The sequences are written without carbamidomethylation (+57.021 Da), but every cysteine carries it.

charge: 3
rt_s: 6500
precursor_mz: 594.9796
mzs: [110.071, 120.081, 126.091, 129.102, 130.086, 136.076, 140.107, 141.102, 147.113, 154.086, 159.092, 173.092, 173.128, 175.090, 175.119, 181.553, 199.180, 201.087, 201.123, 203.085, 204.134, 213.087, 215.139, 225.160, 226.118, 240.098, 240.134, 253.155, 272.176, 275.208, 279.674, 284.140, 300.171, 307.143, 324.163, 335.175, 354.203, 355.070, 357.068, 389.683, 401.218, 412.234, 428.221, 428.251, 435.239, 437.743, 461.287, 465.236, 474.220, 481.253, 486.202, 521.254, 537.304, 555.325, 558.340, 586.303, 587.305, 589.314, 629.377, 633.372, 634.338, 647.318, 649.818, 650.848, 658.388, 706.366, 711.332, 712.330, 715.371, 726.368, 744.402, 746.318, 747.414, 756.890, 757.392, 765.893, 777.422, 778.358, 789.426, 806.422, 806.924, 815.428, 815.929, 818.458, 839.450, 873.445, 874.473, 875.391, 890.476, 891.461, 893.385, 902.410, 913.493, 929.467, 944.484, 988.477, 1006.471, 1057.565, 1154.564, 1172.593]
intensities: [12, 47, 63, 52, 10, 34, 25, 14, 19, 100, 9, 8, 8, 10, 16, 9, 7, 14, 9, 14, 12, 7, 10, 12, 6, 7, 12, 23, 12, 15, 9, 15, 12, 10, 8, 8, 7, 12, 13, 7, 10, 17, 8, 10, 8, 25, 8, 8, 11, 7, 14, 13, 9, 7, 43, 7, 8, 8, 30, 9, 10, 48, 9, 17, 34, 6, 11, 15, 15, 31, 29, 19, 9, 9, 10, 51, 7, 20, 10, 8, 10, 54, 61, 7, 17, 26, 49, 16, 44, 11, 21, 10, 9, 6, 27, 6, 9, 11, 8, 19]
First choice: unknown

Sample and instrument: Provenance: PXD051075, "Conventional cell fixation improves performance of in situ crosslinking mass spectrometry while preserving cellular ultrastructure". Species listed for the study: Escherichia coli and Homo sapiens. Sample conditions: strain: A549; material: cells; treatment: 4% formaldehyde fixation; dose: 1 mM labeling reagent; time: 30 min labeling; medium: Ham's F-12K with 10% FBS. Protein digestion was performed with trypsin. Peptides were fragmented with HCD and the spectra were recorded on Orbitrap Eclipse.